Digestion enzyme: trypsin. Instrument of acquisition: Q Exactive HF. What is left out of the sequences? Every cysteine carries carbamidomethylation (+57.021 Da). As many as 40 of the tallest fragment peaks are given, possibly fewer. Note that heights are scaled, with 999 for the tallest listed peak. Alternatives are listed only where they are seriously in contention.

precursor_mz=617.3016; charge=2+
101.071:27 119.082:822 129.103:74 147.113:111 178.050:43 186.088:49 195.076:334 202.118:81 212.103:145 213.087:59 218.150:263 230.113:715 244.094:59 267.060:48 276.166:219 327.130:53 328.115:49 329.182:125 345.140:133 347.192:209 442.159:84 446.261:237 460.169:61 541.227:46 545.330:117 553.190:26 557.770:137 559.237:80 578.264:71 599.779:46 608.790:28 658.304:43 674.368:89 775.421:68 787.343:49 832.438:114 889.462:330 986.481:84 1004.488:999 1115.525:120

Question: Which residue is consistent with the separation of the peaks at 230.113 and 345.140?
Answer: Between the peaks lies a gap of 115.027, matching aspartate (D), for which the residue mass is 115.027.

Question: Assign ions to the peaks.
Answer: 147.11 -> y1 +K, 218.15 -> y2 +A, 347.19 -> y3 +E, 446.26 -> y4 +V, 545.33 -> y5 +V, 674.37 -> y6 +E, 775.42 -> y7 +T, 832.44 -> y8 +G, 889.46 -> y9 +G, 1004.49 -> y10 +D, 230.11 -> b2 +TQ, 345.14 -> b3 +D, 129.10 -> y1-18, 329.18 -> y3-18, 986.48 -> y10-18, 1115.53 -> y11-17, 557.77 -> y11-18^2, 212.10 -> b2-18, 213.09 -> b2-17, 327.13 -> b3-18, 328.12 -> b3-17, 442.16 -> b5-17, 202.12 -> a2, 608.79 -> precursor-17^2, 244.09 -> internal QD, 101.07 -> immonium Q

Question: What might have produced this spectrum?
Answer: TQDGGTEVVEAK (prob. 99%)

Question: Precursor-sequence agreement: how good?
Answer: Calc. m/z 617.3015, error +0.2 ppm.

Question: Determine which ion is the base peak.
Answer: Peak m/z 1004.488 -> y10: the last 10 residues (DGGTEVVEAK), charge 1+.

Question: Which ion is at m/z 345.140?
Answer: m/z 345.140 is assigned as b3, that is, the first 3 residues (TQD), charge 1+.

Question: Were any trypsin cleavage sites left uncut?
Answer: Zero missed sites.